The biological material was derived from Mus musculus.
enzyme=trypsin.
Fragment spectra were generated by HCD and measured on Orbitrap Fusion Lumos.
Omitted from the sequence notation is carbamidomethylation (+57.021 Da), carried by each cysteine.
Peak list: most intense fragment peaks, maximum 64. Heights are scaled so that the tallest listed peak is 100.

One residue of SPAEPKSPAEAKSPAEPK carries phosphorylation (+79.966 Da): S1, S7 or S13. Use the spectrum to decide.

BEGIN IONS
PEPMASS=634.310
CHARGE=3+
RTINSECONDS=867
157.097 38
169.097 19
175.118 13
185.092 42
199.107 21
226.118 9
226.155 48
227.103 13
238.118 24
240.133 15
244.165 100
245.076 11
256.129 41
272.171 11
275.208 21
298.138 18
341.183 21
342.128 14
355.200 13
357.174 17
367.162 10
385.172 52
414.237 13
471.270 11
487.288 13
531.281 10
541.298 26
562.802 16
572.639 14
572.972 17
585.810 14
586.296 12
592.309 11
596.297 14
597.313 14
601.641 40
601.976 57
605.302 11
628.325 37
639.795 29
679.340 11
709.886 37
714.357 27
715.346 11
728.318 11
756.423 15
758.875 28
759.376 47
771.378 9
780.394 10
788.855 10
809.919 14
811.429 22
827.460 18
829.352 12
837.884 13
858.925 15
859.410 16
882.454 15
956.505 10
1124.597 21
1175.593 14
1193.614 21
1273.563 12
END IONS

The modification resides on S7; written in full, SPAEPKS[+79.9663]PAEAKSPAEPK. With the modification on S7 there is a fit to b2 at 185.092, b3 at 256.129 and b4 at 385.172; with it on S1 there is not. Ion(s) y6 at 628.325, y8 at 827.460 and y11 at 1124.597: match for S7, no match for S13.

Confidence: 99%
Explained peaks: y2 +PK at 244.165, y5 +PAE at 541.298, y6 +S at 628.325, y7 +K at 756.423, y8 +A at 827.460, y8++ at 414.237, y9 +E at 956.505, y11 +PA at 1124.597, y11++ at 562.802, y14++ +PKS[+79.9663] at 758.875, y16++ +AE at 858.925, b2 +SP at 185.092, b3 +A at 256.129, b4 +E at 385.172, y2-H2O at 226.155, y3-H2O at 355.200, y12-H3PO4 at 1193.614, y12-H3PO4++ at 597.313, y14-H3PO4++ at 709.886, y16-H3PO4++ at 809.919, b3-H2O at 238.118, b4-H2O at 367.162, b6-H2O at 592.309, b7-H3PO4 at 679.340, b12-H3PO4 at 1175.593, b16-H3PO4++ at 780.394, a2 at 157.097, a4 at 357.174, p-H3PO4+++ at 601.641, PA internal at 169.097, EP-CO internal at 199.107, EP internal at 227.103, PAE internal at 298.138, p-H3PO4+++ M+1 at 601.976, y14++ M+1 at 759.376